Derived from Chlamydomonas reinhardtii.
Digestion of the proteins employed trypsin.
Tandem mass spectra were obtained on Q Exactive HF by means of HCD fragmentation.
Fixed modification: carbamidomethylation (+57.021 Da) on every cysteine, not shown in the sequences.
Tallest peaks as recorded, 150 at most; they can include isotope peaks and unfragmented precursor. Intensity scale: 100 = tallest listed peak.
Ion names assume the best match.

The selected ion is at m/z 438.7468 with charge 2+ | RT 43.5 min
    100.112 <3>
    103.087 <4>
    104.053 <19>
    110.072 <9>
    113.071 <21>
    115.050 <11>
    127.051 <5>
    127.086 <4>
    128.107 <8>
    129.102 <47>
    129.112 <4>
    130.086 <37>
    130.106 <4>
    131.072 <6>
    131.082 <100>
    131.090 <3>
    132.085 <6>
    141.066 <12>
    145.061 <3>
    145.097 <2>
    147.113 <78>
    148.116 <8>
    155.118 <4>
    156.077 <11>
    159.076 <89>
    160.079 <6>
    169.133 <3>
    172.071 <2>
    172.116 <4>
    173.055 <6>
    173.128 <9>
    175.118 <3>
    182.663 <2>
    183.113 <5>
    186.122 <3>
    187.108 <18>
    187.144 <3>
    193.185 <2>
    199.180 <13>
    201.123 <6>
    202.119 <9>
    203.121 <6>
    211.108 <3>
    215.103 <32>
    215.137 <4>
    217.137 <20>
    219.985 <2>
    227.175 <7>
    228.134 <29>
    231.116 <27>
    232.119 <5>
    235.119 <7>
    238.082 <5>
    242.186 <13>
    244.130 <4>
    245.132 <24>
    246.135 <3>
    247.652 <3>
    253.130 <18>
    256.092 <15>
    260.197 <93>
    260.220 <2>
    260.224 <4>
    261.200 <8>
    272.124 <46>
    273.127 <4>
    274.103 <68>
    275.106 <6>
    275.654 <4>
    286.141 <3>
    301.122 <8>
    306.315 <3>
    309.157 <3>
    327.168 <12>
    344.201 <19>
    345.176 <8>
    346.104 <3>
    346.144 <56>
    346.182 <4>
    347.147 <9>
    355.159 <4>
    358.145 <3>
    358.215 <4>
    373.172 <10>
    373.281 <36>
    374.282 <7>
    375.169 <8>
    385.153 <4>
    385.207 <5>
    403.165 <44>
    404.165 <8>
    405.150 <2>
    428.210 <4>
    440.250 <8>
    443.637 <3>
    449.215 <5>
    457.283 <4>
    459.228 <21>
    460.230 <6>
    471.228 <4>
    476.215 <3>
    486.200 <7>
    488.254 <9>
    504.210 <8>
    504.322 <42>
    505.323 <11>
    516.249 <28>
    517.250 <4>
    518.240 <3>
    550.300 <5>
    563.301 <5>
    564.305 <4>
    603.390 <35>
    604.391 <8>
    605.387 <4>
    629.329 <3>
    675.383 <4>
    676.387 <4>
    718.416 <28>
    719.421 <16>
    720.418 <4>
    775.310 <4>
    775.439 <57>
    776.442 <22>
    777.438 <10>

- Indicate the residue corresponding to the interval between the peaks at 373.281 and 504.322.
  The observed gap, 131.041, agrees with the residue mass of methionine (M), 131.040.

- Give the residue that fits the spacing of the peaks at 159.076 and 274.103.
  The difference is 115.027, which corresponds to aspartate (D), residue mass 115.027.

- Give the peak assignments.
  147.113: y1+, 260.197: y2+, 373.281: y3+, 504.322: y4+, 603.390: y5+, 718.416: y6+, 775.439: y7+, 159.076: b2+, 274.103: b3+, 373.172: b4+, 504.210: b5+, 129.102: y1-H2O+, 130.086: y1-NH3+, 242.186: y2-H2O+, 141.066: b2-H2O+, 256.092: b3-H2O+, 355.159: b4-H2O+, 486.200: b5-H2O+, 131.082: a2+, 345.176: a4+, 476.215: a5+, 145.061: GD-CO internal, 173.055: GD internal, 187.108: DV-CO internal, 199.180: IL-CO internal, 203.121: VM-CO internal, 215.103: DV internal, 217.137: MI-CO internal, 227.175: IL internal, 231.116: VM internal, 245.132: MI internal, 272.124: GDV internal, 344.201: VMI internal, 346.144: DVM internal, 358.215: MIL internal, 403.165: GDVM internal, 457.283: VMIL internal, 459.228: DVMI internal, 104.053: Imm-M, 130.106: y1-H2O+ iso1, 132.085: a2+ iso1, 148.116: y1+ iso1, 160.079: b2+ iso1, 232.119: VM internal iso1, 246.135: MI internal iso1, 261.200: y2+ iso1, 273.127: GDV internal iso1, 275.106: b3+ iso1, 346.182: a4+ iso1, 347.147: DVM internal iso1, 374.282: y3+ iso1, 404.165: GDVM internal iso1, 460.230: DVMI internal iso1, 505.323: y4+ iso1, 604.391: y5+ iso1, 719.421: y6+ iso1, 720.418: y6+ iso2, 776.442: y7+ iso1, 777.438: y7+ iso2

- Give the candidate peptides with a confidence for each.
  #1 TGDVMILK	99%